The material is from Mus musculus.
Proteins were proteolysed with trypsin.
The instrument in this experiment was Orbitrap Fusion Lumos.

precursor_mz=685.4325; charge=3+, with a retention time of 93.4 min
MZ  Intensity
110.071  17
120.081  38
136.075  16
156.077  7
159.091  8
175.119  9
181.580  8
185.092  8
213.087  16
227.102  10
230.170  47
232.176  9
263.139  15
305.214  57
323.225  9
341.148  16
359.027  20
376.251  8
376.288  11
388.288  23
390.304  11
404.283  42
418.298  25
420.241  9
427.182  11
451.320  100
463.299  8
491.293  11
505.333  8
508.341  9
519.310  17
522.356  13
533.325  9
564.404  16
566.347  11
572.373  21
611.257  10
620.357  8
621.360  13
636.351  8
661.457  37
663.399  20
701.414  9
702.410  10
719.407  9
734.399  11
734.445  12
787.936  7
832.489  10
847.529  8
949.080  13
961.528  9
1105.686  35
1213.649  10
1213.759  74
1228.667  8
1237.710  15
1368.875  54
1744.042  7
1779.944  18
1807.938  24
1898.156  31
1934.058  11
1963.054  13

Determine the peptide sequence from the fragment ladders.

The neutral mass calculated from the precursor m/z 685.4325 and charge 3+ is 2053.276 Da.

Stepping through the y ions from the C-terminus, beginning from water plus a proton (19.018):
y1 451.320: +432.302 = K(+304.21)
y2 564.404: +113.084 = L/I
y3 661.457: +97.053 = P
From the final y ion to the full peptide (MH+): 1392.83 = a stretch that the mass alone does not identify

Take a proton (1.007) as the start and read the b series from the N-terminus:
b1 491.293: +490.286 = W with the terminal +304.21
b3 719.407: +228.114 = a mass that would fit D + L/I, or E + V
b4 832.489: +113.082 = L/I
b5 961.528: +129.039 = E

Given the precursor mass, the b ion at 961.528 and the y ion at 661.457 break bonds that are 432.31 apart: K(+304.21)

Reading, N- to C-terminus: (tmtpro)-W[gap 228.114]LEK(tmtpro)PLK(tmtpro) (unresolved stretches are given as masses). L stands for leucine or isoleucine, which have the same mass.

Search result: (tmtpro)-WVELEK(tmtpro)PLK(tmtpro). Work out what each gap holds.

VE weighs 228.111, for the gap of 228.114.
Its calculated mass is 2053.276 Da, and the precursor gives 2053.276.

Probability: 99%
Fragment assignments: 451.320 = y1, 564.404 = y2, 661.457 = y3, 491.293 = b1, 719.407 = b3, 832.489 = b4, 961.528 = b5, 463.299 = a1, 159.091 = imm. W, 305.214 = whole tag